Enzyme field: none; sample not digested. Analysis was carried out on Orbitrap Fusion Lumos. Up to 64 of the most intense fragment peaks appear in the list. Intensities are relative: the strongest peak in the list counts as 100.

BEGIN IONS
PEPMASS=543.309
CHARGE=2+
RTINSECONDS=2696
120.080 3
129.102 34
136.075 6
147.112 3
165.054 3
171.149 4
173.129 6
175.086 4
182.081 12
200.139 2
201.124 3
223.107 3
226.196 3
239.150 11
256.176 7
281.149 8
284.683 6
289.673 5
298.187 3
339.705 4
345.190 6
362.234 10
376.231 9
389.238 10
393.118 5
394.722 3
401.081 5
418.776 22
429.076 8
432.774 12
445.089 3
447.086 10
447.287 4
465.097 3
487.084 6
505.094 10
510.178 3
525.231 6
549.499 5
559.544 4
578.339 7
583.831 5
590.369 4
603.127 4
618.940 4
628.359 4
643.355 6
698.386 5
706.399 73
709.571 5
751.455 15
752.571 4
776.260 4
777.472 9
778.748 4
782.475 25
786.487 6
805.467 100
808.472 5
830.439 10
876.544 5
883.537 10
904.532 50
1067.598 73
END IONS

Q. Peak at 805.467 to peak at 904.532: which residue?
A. The interval measures 99.065 and matches valine (V), residue mass 99.068.

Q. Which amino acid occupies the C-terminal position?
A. Tyrosine [Y].

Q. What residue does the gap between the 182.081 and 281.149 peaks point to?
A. Gap of 99.068 observed, consistent with residue mass 99.068 for valine (V).

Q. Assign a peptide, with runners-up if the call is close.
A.
- VRPPQQVVY, probability 0.99

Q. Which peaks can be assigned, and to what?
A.
805.467: b7
706.399: b6
904.532: b8
182.081: y1
239.150: b2-17
830.439: y7
777.472: a7
281.149: y2
578.339: b5
256.176: b2
136.075: immonium Y
345.190: b6-17^2
289.673: b5^2
876.544: a8
394.722: b7-17^2

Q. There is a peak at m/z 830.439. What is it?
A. At m/z 830.439: y7, corresponding to the last 7 residues (PPQQVVY), charge 1+.

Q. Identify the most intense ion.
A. m/z 805.467 = b7; the first 7 residues (VRPPQQV), charge 1+.